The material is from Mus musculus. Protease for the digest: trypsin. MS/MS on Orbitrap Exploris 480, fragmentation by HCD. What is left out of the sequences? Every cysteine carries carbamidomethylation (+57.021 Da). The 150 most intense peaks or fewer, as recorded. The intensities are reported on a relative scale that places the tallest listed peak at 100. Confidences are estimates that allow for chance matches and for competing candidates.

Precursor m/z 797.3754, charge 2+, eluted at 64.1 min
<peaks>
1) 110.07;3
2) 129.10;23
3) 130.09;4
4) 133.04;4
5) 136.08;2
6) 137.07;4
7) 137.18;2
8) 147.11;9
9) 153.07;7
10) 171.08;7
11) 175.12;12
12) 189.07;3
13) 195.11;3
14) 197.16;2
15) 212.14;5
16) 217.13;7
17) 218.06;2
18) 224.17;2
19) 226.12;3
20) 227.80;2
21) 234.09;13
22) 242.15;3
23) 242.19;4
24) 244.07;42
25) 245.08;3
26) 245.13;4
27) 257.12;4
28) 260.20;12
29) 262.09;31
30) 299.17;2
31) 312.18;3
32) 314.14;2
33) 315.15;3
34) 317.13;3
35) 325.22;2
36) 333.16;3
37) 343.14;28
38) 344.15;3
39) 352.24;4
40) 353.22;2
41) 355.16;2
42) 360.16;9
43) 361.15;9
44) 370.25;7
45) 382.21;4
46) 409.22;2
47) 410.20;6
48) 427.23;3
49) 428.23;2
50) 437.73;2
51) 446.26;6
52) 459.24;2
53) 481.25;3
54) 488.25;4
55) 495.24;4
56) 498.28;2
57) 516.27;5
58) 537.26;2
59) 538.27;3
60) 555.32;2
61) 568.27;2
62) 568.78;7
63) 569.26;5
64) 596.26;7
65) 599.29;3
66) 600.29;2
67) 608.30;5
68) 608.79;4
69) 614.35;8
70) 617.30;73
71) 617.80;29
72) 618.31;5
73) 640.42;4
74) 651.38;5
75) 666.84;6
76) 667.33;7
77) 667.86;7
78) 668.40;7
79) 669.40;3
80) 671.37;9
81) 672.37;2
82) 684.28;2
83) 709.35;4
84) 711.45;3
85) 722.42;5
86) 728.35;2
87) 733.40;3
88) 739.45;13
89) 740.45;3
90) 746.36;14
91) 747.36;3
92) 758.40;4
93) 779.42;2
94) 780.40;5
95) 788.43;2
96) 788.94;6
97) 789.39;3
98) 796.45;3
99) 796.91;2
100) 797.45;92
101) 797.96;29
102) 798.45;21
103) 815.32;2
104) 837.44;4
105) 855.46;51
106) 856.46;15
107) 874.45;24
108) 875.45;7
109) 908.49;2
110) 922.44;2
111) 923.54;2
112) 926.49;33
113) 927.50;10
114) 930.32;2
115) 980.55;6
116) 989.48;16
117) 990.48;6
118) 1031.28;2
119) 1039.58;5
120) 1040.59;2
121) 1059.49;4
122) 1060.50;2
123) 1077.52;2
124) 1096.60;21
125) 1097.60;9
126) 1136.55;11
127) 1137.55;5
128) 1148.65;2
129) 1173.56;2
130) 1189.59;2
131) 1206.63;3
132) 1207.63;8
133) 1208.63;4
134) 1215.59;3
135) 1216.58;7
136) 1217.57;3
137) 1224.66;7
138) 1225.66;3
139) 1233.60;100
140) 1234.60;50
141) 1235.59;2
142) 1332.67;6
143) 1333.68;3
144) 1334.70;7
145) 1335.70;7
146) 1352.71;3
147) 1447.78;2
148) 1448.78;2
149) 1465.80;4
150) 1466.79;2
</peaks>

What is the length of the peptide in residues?
13 residues.

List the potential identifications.
CTVPFDKETGFHR
Probability: 0.98

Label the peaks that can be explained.
* 110.07 = imm. H
* 133.04 = a1
* 175.12 = y1
* 217.13 = internal-PF-28
* 234.09 = a2
* 244.07 = b2-18
* 245.08 = b2-18 13C
* 245.13 = internal-PF
* 262.09 = b2
* 312.18 = y2
* 333.16 = a3
* 343.14 = b3-18
* 344.15 = b3-18 13C
* 360.16 = internal-PFD
* 437.73 = y7(2+)
* 488.25 = internal-PFDK
* 495.24 = y8(2+)
* 516.27 = y4
* 568.78 = y9(2+)
* 608.30 = y10-18(2+)
* 608.79 = y10-18(2+) 13C
* 666.84 = y11(2+)
* 728.35 = y6-18
* 746.36 = y6
* 747.36 = y6 13C
* 874.45 = y7
* 875.45 = y7 13C
* 989.48 = y8
* 990.48 = y8 13C
* 1136.55 = y9
* 1137.55 = y9 13C
* 1215.59 = y10-18
* 1216.58 = y10-17
* 1233.60 = y10
* 1234.60 = y10 13C
* 1332.67 = y11
* 1333.68 = y11 13C
Probably mixed in: KLQQGIAPSGPAGELK, charge 2, m/z 797.45; its peaks: y1 147.11, b2 242.19, y2 260.20, y4 446.26, b5 555.32, y6 614.35, y7 671.37, b7 739.45, y8 758.40, y9 855.46, y10 926.49, b10 980.55, y11 1039.58, y12 1096.60, y13 1224.66, b14 1334.70, b15 1447.78, y15 1465.80